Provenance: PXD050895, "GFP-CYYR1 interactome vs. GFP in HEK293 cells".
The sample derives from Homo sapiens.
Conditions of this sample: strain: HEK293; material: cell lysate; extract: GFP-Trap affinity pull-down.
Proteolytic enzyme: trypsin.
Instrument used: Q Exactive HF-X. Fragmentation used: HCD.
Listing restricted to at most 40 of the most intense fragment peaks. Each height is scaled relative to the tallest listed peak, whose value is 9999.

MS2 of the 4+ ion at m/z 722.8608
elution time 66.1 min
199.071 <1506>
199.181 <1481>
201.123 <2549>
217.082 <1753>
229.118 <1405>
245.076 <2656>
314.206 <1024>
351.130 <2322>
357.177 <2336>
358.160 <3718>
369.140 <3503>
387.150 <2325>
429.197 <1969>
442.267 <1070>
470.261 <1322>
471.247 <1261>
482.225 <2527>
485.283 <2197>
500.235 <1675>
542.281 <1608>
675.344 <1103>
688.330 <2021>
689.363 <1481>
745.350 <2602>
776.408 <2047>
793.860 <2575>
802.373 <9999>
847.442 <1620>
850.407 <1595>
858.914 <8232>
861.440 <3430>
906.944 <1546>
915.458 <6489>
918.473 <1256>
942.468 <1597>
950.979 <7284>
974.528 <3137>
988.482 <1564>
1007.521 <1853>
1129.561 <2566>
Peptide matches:
  ESTSLLDELALINNGSDKGNQQEKER (prob. 90%)
Formula: C118H198N36O48
Bonds covered: 11 of 25
Annotated peaks:
y5+: 689.363
y12++: 688.330
y13++: 745.350
y14++: 802.373
y15++: 858.914
y16++: 915.458
y18++: 1007.521
y20++: 1129.561
b2+: 217.082
b9+: 988.482
b18++: 950.979
y14-NH3++: 793.860
y15-NH3++: 850.407
y16-NH3++: 906.944
b2-H2O+: 199.071
b4-H2O+: 387.150
b5-H2O+: 500.235
b18-NH3++: 942.468
int(SL): 201.123
int(LD): 229.118
int(DE): 245.076
int(SLL): 314.206
int(LDE): 358.160
int(DELA): 429.197
int(LLDE): 471.247
Likely also present: LGDAILSVNGTDLR/2 at m/z 722.39, with b4+ 357.177, b5+ 470.261, y6+ 675.344, y8+ 861.440, y9+ 974.528